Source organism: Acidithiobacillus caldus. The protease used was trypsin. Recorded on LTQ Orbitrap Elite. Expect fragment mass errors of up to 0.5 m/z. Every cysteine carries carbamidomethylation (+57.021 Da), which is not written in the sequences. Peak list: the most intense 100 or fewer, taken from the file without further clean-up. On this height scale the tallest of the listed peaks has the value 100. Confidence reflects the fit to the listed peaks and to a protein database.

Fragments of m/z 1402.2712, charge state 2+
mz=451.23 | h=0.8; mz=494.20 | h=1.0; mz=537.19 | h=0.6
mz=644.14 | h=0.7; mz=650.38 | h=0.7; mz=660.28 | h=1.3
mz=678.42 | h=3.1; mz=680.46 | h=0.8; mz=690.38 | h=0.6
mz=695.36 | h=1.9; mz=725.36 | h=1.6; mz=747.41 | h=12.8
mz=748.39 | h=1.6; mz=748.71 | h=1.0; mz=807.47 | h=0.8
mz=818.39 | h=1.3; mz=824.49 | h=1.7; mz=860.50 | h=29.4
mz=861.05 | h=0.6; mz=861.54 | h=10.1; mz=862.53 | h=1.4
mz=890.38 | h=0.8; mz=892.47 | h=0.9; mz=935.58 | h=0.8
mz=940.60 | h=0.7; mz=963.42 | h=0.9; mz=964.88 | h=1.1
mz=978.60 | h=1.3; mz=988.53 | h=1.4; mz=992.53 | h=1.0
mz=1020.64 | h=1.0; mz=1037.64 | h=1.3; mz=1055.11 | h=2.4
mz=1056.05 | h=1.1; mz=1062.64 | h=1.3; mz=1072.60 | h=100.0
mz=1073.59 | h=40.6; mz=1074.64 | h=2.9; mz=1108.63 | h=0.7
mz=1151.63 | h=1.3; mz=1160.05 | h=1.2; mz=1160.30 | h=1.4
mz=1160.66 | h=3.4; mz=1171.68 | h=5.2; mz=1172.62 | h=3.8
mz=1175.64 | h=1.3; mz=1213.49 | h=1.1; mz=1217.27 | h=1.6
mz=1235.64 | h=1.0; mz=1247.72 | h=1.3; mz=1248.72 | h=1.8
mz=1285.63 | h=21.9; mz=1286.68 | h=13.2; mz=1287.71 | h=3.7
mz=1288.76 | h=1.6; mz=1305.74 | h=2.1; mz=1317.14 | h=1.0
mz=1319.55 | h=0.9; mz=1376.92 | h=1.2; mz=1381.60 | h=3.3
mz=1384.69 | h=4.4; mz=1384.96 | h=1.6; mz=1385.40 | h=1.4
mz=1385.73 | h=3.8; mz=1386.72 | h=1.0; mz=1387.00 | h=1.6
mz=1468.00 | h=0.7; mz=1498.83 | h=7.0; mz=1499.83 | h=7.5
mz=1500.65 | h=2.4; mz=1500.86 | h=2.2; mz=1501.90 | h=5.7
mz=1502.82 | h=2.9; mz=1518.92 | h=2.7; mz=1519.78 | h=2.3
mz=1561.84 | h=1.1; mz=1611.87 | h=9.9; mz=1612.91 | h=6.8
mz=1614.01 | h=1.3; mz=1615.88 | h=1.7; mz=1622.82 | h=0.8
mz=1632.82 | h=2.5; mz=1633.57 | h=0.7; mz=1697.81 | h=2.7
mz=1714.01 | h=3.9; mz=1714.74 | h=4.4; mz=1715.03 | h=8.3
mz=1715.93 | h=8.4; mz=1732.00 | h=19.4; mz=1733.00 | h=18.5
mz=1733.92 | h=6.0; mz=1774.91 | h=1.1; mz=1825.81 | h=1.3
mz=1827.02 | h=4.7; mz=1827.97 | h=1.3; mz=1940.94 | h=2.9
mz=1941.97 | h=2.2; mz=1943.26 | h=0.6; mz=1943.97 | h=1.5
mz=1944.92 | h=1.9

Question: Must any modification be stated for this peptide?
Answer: No modification to report.

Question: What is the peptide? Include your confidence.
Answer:
#1 GLLSNPLPADTILNVNVPDLPYAQLR | 99%

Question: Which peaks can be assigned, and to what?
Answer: 678.42 (b7-NH3) | 747.41 (y6) | 748.39 (y6 isotope) | 860.50 (y7) | 1055.11 (y19++) | 1072.60 (y9) | 1073.59 (y9 isotope) | 1171.68 (y10) | 1172.62 (y10 isotope) | 1285.63 (y11) | 1286.68 (y11 isotope) | 1305.74 (b13) | 1384.69 (y12) | 1498.83 (y13) | 1499.83 (y13 isotope) | 1501.90 (b15-NH3) | 1502.82 (b15-NH3 isotope) | 1518.92 (b15) | 1519.78 (b15 isotope) | 1611.87 (y14) | 1612.91 (y14 isotope) | 1632.82 (b16) | 1714.01 (b17-H2O) | 1715.03 (b17-NH3) | 1715.93 (b17-NH3 isotope) | 1732.00 (b17) | 1733.00 (b17 isotope) | 1940.94 (y17) | 1941.97 (y17 isotope)

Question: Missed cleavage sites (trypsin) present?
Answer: Zero missed sites.